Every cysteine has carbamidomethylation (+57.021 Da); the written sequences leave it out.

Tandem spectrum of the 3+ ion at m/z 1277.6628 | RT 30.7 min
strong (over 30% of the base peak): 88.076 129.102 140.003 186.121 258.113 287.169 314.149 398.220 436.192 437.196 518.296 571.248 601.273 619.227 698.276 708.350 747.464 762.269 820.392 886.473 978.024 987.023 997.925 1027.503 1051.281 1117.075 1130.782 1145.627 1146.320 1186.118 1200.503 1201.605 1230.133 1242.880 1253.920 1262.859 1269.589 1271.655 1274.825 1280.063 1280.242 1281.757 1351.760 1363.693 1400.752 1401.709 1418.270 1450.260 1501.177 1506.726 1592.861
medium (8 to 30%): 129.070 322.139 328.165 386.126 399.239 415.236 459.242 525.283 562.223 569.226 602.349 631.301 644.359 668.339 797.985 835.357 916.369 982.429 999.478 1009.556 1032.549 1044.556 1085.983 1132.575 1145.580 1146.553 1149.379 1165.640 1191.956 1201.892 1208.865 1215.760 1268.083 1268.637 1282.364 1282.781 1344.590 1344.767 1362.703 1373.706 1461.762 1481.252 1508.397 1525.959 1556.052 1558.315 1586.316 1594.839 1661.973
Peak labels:
y8	820.392
y13	1362.703
y14 +V	1461.762
y19^2	987.023
y20^2 +D	1044.556
y24^2	1201.605
y25^2 +G	1230.133
b3 +GYT	322.139
b10	1032.549
b11 +I	1145.627
b20-NH3^2	978.024
parent-H2O^3	1271.655
Peptide matches:
- GYTGKPITDVINIGIGGSDLGPLMVTEALKPYSSGGPR (0.90)
Molecular formula: C170H276N44O54S
Error: -6.7 ppm
From protein: Glucose-6-phosphate isomerase (GPI, A0A9L0SXU9)
Protein positions: 231-268
Species: Equus caballus
Order not fixed by the main ion series: G1-T3, G4-V10, N12-I13, I15-S18, L20-M24, T26-K30, P31-R38

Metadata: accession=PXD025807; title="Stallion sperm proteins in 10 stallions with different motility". Sample organism: Equus caballus. Sample details: material: spermatozoa; method: reversed-phase UHPLC, positive ESI, Q-TOF, auto MS/MS, label-free. The peptides result from digestion with trypsin. Ion dissociation was performed by CID.